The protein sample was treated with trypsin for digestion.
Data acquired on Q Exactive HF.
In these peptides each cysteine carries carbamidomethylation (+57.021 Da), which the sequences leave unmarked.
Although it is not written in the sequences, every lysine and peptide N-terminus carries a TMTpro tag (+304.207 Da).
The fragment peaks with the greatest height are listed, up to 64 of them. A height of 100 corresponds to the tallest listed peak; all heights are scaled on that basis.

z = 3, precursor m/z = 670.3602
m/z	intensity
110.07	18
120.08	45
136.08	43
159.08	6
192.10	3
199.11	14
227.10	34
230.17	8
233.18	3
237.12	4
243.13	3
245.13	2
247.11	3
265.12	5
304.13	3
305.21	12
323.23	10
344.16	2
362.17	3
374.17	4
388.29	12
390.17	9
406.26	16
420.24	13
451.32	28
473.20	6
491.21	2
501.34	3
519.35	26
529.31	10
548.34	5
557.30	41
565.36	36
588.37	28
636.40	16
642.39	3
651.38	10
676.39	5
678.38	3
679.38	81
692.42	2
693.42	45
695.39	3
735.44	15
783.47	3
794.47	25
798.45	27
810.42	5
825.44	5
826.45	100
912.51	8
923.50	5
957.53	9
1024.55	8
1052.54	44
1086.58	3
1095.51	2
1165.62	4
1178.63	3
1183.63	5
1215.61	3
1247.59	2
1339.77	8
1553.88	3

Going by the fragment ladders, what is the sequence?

A neutral mass of 2008.059 Da follows from the precursor at m/z 670.3602 with charge 3+.

From a start of water plus a proton (19.018), the y ions read from the C-terminal end:
y1 451.32: +432.30 = K(+304.21)
y2 565.36: +114.04 = N
y3 636.40: +71.04 = A
y4 693.42: +57.02 = G
y5 794.47: +101.05 = T
y6 957.53: +163.06 = Y
y7 1086.58: +129.05 = E
y8 1183.63: +97.05 = P
MH+ exceeds the last y ion by 825.44, corresponding to a gap (residues unknown)

Series: b; read from: N-terminus; start: a proton (1.007):
b1 406.26: +405.25 = T with the terminal +304.21
b2 519.35: +113.09 = L/I
b3 679.38: +160.03 = C(+57.02)
b4 826.45: +147.07 = F
b5 923.50: +97.05 = P
b6 1052.54: +129.04 = E
b7 1215.61: +163.07 = Y

This spectrum was matched to TICFPEYTGANK, which has a computed mass of 2008.058 Da. Caveat: nothing in these steps tells L from I.

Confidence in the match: 0.99
Matched peaks: y1 (451.32) | y2 (565.36) | y3 (636.40) | y4 (693.42) | y5 (794.47) | y6 (957.53) | y7 (1086.58) | y8 (1183.63) | b1 (406.26) | b2 (519.35) | b3 (679.38) | b4 (826.45) | b5 (923.50) | b6 (1052.54) | b7 (1215.61) | y2-NH3 (548.34) | y4-NH3 (676.39) | y8-H2O (1165.62) | b2-H2O (501.34) | a3 (651.38) | a4 (798.45) | a6 (1024.55) | internal TG (159.08) | internal PE-CO (199.11) | internal PE (227.10) | internal YT-CO (237.12) | internal FP (245.13) | internal YT-H2O (247.11) | internal YT (265.12) | internal FPE (374.17) | internal PEY (390.17) | internal PEYT (491.21) | imm. F (120.08) | imm. Y (136.08) | intact tag (305.21)